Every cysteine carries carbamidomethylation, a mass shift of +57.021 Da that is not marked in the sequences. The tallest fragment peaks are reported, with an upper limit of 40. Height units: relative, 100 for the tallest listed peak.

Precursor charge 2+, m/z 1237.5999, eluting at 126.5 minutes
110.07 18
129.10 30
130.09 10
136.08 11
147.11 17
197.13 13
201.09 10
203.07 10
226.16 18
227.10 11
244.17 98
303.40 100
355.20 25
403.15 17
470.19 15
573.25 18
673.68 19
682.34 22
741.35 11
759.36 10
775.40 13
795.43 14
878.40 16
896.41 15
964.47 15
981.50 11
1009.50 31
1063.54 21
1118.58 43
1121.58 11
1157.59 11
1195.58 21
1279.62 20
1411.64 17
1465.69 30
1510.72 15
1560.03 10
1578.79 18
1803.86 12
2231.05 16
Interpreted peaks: 147.11 -> y1, 244.17 -> y2, 964.47 -> y8, 1063.54 -> y9, 1279.62 -> y11, 1465.69 -> y12, 1578.79 -> y13, 203.07 -> b2, 403.15 -> b4, 573.25 -> b6, 759.36 -> b8, 896.41 -> b9, 1009.50 -> b10, 1195.58 -> b11, 1411.64 -> b13, 1510.72 -> b14, 2231.05 -> b20, 129.10 -> y1-H2O, 130.09 -> y1-NH3, 226.16 -> y2-H2O, 355.20 -> y3-H2O, 741.35 -> b8-H2O, 878.40 -> b9-H2O, 981.50 -> a10, 201.09 -> AE internal, 227.10 -> EP internal, 110.07 -> immonium H, 136.08 -> immonium Y
First choice: SDAELGVSHLWTDVYSNNLEPK - confident
Precursor mass error: +3.7 ppm
Taxon: Drosophila melanogaster
Order taken from the database: S1-D2, A3-E4, L5-G6, V7-S8, T12-D13, Y15-E20

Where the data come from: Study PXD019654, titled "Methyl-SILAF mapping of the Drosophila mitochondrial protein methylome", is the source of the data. Source organism: Drosophila melanogaster. Protease used: trypsin. Method used for fragmentation: HCD.